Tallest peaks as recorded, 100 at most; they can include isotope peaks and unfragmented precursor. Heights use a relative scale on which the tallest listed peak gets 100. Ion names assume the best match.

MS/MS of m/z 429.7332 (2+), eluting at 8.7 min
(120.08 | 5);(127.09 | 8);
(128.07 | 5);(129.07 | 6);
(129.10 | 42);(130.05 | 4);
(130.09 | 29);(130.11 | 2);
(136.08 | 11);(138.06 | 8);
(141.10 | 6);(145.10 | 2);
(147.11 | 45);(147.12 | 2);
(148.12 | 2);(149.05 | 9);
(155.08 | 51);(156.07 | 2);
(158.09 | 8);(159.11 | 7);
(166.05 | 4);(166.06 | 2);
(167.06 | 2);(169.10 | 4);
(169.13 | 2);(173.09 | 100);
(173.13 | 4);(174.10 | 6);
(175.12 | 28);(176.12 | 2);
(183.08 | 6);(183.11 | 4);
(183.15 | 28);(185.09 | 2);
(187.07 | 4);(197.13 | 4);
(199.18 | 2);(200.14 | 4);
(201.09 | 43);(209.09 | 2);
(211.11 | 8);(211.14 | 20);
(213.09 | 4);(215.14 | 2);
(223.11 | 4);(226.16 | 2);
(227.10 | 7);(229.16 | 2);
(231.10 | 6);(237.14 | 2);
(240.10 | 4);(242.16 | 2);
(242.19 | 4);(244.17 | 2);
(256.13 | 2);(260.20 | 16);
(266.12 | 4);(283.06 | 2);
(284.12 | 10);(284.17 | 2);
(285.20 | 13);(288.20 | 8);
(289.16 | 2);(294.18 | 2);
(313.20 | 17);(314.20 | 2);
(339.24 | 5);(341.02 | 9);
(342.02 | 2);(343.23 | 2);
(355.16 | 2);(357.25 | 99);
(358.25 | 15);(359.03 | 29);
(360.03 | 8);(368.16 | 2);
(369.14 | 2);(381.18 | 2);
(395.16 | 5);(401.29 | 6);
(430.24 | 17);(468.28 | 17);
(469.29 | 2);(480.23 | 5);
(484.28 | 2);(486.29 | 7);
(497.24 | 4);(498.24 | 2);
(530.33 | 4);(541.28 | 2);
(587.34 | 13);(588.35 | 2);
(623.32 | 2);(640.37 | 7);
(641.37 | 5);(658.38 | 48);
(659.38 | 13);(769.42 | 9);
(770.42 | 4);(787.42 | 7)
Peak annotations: y1 +K 147.11, y2 +L 260.20, y3 +P 357.25, y4 +E 486.29, y5 +T 587.34, y6 +A 658.38, y7 +E 787.42, b2 +AE 201.09, y1-H2O 129.10, y1-NH3 130.09, y2-H2O 242.19, y3-H2O 339.24, y4-H2O 468.28, y6-H2O 640.37, y7-H2O 769.42, b2-H2O 183.08, b4-H2O 355.16, a2 173.09, internal PL-CO 183.15, internal EP-H2O 209.09, internal PL 211.14, internal TE-H2O 213.09, internal EP 227.10, internal TE 231.10, y1-H2O isotope 130.11, y1 isotope 148.12, a2 isotope 174.10, y3 isotope 358.25, y4-H2O isotope 469.29, y5 isotope 588.35, y6 isotope 659.38, y7-H2O isotope 770.42
Best match: AEATEPLK
Posterior probability: 0.99
Next best: none
Mods: none | Error: +2.8 ppm | Explained intensity: 60% | From protein: Transcription initiation factor TFIID subunit 6 (TAF6, P49848) | Precursor neutral mass: 857.452 Da | Residues the ladder does not order: none

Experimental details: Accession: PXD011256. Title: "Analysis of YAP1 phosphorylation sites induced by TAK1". The sample material stems from Homo sapiens. Sample conditions: strain: HEK293T; material: cells; genotype: Flag-YAP with HA-TAK1 overexpression; extract: anti-Flag immunoprecipitate (YAP). Proteolysis: trypsin. Instrument: LTQ Orbitrap Elite, HCD.